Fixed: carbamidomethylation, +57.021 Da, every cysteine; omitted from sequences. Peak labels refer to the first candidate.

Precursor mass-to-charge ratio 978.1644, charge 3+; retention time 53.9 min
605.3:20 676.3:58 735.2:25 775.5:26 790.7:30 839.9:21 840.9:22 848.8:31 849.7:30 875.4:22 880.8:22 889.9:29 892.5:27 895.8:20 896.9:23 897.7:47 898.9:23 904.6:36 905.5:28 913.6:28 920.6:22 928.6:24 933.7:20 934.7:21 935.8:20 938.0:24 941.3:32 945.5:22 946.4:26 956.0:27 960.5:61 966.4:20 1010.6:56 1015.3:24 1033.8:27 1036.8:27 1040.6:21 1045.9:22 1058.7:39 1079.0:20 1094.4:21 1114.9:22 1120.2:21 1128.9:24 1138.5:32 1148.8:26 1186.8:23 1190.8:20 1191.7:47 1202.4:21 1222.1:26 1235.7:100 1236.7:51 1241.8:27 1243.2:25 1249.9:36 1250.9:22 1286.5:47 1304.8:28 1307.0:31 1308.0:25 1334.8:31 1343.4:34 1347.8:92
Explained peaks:
m/z 676.3: y6
m/z 775.5: y7
m/z 904.6: y8
m/z 913.6: b9
m/z 1010.6: y18++
m/z 1015.3: b19++
m/z 1120.2: b21-H2O++
m/z 1138.5: y21++
m/z 1148.8: y10
m/z 1186.8: b22++
m/z 1222.1: b23++
m/z 1235.7: y11
m/z 1236.7: y11 isotope
m/z 1241.8: b12
m/z 1286.5: b24++
m/z 1334.8: y12
m/z 1343.4: b25++
Top hit: SNLTLEAIAKAEN(+0.98)LEVSDEEVDAELTK
How sure: leaning
Not ruled out: SNLTLEAIAKAENLEVSDEEVDAELTK isolated at M+1 [doubtful]
Deamidation and a 13C precursor both add about 1 Da.
From protein: Trigger factor (tig, P80698)
Protein positions: 359-385
Species: Bacillus subtilis

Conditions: The sample derives from Bacillus subtilis subsp. subtilis str. 168. Experimental condition: strain: 168 trp+; material: cells (intracellular proteins); extract: Arg-C digest; method: LTQ Orbitrap Elite, CID. These are CID spectra. Fragment tolerance: 0.5 m/z.